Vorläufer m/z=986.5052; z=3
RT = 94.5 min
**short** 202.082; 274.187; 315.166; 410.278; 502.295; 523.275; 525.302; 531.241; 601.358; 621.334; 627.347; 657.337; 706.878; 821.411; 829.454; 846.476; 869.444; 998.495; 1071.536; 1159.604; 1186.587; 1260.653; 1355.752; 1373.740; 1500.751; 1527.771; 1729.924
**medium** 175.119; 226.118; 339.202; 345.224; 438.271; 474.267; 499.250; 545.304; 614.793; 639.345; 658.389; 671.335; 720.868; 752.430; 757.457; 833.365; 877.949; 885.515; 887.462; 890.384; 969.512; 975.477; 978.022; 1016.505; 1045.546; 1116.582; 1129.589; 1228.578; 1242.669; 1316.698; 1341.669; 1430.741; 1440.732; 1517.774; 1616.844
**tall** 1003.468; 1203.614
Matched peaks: {"175.119": "y1", "274.187": "y2", "345.224": "y3", "474.267": "y4", "545.304": "y5", "658.389": "y6", "757.457": "y7", "885.515": "y8", "1045.546": "y9", "523.275": "y9 2+", "1116.582": "y10", "1203.614": "y11", "1316.698": "y12", "1430.741": "y13", "1517.774": "y14", "1616.844": "y15", "1729.924": "y16", "978.022": "y18 2+", "315.166": "b3", "531.241": "b5", "833.365": "b8", "890.384": "b9", "1003.468": "b10", "1228.578": "b12", "614.793": "b12 2+", "1341.669": "b13", "671.335": "b13 2+", "1440.732": "b14", "720.868": "b14 2+", "1527.771": "b15", "821.411": "b16 2+", "877.949": "b17 2+", "1186.587": "y11-NH3", "1500.751": "y14-NH3", "969.512": "y18-NH3 2+", "869.444": "b17-NH3 2+", "975.477": "a10", "202.082": "int. SN", "226.118": "int. PQ", "339.202": "int. IPQ", "438.271": "int. PQLV", "525.302": "int. PQLVS", "639.345": "int. PQLVSN"}
Peptide matches:
1. KEGTDSSQGIPQLVSNISAC[Carbamidomethyl]QVIAEAVR, 0.99
Mods: carbamidomethylation on C20
Formula: C123H209N37O45S
Monoisotopic mass: 2956.4924 Da
Cleavages seen: 21 of 27
Measured neutral mass: 2956.494 Da

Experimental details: The sample analysed here came from Homo sapiens. Sample details: strain: NB4; material: cells; medium: RPMI-1640; method: label-free nanoLC-MS/MS, Q Exactive, Top10 HCD. Fragmentation was done with HCD.